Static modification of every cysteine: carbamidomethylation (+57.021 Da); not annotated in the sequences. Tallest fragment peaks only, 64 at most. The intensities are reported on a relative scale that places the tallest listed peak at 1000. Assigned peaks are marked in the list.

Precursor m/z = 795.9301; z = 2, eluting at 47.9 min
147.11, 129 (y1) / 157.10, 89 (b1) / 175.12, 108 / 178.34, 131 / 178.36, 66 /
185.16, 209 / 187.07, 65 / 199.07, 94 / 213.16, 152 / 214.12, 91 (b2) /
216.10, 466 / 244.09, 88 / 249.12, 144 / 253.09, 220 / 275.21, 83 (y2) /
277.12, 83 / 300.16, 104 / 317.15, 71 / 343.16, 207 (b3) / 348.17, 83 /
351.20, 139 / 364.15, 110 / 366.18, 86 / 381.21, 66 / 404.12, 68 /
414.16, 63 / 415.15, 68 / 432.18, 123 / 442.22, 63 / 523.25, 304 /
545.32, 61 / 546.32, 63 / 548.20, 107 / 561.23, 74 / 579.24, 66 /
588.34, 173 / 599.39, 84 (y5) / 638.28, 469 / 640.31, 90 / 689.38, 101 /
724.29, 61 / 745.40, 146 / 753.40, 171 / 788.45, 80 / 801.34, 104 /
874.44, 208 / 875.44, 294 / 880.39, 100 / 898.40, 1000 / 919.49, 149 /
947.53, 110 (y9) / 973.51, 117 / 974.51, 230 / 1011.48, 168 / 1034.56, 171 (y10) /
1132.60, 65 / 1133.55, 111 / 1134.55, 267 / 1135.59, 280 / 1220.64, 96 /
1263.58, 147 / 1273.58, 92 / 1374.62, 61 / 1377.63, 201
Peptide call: (+43.01)-IGEITSGGFSPNLKK (prob. 40%); alternatively something else (prob. 60%)

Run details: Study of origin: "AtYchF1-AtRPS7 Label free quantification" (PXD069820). Origin (species): Arabidopsis thaliana. Sample details: material: whole seedlings; time: 11 days old. Digestion protease: trypsin. Spectra were recorded on Orbitrap Fusion Lumos using HCD fragmentation.